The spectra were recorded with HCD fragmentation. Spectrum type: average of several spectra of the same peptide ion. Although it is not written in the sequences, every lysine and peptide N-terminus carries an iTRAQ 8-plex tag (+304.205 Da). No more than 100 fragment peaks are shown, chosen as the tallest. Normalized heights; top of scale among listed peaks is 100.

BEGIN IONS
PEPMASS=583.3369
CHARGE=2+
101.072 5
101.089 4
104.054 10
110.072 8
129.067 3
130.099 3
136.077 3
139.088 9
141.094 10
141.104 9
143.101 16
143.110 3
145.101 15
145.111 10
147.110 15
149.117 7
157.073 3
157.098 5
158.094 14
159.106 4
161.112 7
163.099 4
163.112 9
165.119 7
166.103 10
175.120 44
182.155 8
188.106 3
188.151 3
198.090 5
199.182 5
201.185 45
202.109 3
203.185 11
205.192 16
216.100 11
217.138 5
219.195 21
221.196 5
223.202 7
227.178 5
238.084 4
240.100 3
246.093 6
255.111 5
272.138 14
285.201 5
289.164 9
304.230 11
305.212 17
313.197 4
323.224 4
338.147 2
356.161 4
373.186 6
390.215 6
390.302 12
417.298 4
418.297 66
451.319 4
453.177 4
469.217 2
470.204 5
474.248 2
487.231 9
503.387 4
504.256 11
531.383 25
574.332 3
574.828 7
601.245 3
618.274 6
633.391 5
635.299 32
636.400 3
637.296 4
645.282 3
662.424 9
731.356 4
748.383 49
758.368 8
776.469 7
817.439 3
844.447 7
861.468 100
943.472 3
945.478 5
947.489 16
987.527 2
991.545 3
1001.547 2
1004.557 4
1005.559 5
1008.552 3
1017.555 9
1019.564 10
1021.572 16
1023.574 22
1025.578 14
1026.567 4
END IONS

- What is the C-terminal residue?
  R (arginine).

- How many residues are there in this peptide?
  7 residues in total.

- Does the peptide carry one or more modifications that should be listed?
  No, none.

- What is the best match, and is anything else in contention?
  LIMNTNR
Certainty: firm

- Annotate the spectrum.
  y1 at 175.120, y2 at 289.164, y3 at 390.215, y4 at 504.256, y5 at 635.299, y6 at 748.383, b1 at 418.297, b2 at 531.383, b3 at 662.424, b4 at 776.469, y1-NH3 at 158.094, y2-NH3 at 272.138, y3-NH3 at 373.186, y4-NH3 at 487.231, y5-NH3 at 618.274, y6-NH3 at 731.356, a1 at 390.302, a2 at 503.387, precursor-H2O 2+ at 574.332, precursor-NH3 2+ at 574.828, imm(M) at 104.054, intact tag at 305.212

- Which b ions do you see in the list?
  b1, b2, b3 and b4.

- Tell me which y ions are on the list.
  y1, y2, y3, y4, y5 and y6.

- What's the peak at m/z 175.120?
  The signal at m/z 175.120 is annotated y1: the last residue (R), charge 1+.

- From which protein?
  Purine nucleoside phosphoramidase (hinT, P0ACE7), residues 85 to 91.